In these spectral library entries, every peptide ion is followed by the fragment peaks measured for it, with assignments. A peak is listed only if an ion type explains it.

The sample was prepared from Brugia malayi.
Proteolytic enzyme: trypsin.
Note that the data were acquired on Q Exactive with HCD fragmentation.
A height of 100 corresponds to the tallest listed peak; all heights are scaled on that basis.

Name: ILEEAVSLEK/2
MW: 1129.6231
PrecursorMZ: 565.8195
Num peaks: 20
102.06 12 Imm-E
129.10 22 y1-H2O
130.09 13 y1-NH3
147.11 17 y1
199.18 100 a2
227.17 44 b2
258.14 29 y2-H2O
276.15 14 y2
300.15 5 internal EAV
312.12 13 internal EEA-H2O
330.13 13 internal EEA
356.22 6 b3
372.17 6 internal LEE
389.24 9 y3
476.27 33 y4
575.34 13 y5
646.38 18 y6
775.42 27 y7
904.46 83 y8
1017.54 20 y9
Posterior probability: 99%

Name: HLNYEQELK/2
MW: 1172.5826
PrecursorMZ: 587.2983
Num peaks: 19
101.07 14 Imm-Q
102.05 11 Imm-E
110.07 100 Imm-H
129.10 46 y1-H2O
130.09 36 y1-NH3
136.08 13 Imm-Y
147.11 56 y1
223.15 41 a2
242.18 8 y2-H2O
251.15 34 b2
260.20 47 y2
347.18 20 b3-H2O
365.19 8 b3
391.19 7 internal LNY
528.25 6 b4
657.29 6 b5
914.40 8 b7
923.44 17 y7
1036.53 7 y8
Posterior probability: 99%

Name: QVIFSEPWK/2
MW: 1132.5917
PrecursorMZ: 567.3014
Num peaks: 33
101.07 9 a1
102.06 7 Imm-E
120.08 100 Imm-F
129.10 24 y1-H2O
130.09 16 y1-NH3
147.11 19 y1
159.09 26 Imm-W
200.14 54 a2
207.11 5 internal FS-CO
210.12 38 b2-H2O
211.11 7 b2-NH3
217.08 5 internal SE
217.10 6 internal FS-H2O
227.10 5 internal EP
228.13 16 b2
233.16 10 internal IF-CO
235.11 6 internal FS
256.14 36 internal PW-CO
261.16 4 internal IF
284.14 39 internal PW
316.17 5 y2-NH3
323.21 14 b3-H2O
324.19 9 b3-NH3
333.19 21 y2
430.24 58 y3
470.28 4 b4-H2O
541.27 7 y4-H2O
558.30 56 prec-H2O++
559.29 6 y4
646.32 29 y5
686.35 7 b6-H2O
793.39 49 y6
906.47 37 y7
Posterior probability: 99%